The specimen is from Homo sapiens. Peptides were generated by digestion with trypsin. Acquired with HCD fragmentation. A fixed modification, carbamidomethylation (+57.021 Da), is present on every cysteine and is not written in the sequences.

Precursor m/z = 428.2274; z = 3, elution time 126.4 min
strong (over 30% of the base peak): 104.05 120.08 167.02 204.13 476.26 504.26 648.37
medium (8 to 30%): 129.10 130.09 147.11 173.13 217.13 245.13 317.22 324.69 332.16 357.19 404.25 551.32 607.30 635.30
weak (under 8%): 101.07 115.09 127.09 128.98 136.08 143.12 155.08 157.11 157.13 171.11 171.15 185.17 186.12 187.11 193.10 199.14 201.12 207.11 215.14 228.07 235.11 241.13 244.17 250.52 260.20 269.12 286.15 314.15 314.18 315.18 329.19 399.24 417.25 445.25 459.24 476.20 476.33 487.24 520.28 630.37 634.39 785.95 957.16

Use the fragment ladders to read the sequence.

The precursor has m/z 428.2274 and charge 3+, which gives a neutral mass of 1281.660 Da.

y ions, from the C-terminus, starting at water plus a proton (19.018):
y1 147.11: +128.09 = K
y2 204.13: +57.02 = G
y3 317.22: +113.09 = L/I
y4 404.25: +87.03 = S
y5 551.32: +147.07 = F
y6 648.37: +97.05 = P
Whole peptide (MH+) minus the last y ion: 634.30 = a stretch of undetermined residues

Start at 1.007 (a proton) and follow the b series from the N-terminus:
b2 286.15: +285.14 = maybe E + R, or V + W; order not shown
b3 357.19: +71.04 = A
b4 504.26: +147.07 = F
b5 635.30: +131.04 = M

Reading, N- to C-terminus: <285.14>AFMPFSLGK (unresolved stretches are given as masses). L stands for leucine or isoleucine, which have the same mass.

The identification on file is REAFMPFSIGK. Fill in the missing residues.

285.14 Da is RE, whose residues add up to 285.144.
Calculated mass 1281.654 Da; observed 1281.660 Da.

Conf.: 0.99
Annotation:
  147.11 y1
  204.13 y2
  317.22 y3
  404.25 y4
  551.32 y5
  648.37 y6
  324.69 y6²⁺
  286.15 b2
  357.19 b3
  504.26 b4
  635.30 b5
  129.10 y1-H2O
  130.09 y1-NH3
  186.12 y2-H2O
  187.11 y2-NH3
  630.37 y6-H2O
  269.12 b2-NH3
  487.24 b4-NH3
  329.19 a3
  476.26 a4
  607.30 a5
  143.12 internal IG-CO
  171.11 internal IG
  173.13 internal SI-CO
  201.12 internal SI
  207.11 internal FS-CO
  217.13 internal PF-CO
  235.11 internal FS
  245.13 internal PF
  314.15 internal PFS-H2O
  332.16 internal PFS
  445.25 internal PFSI
  104.05 imm. M
  120.08 imm. F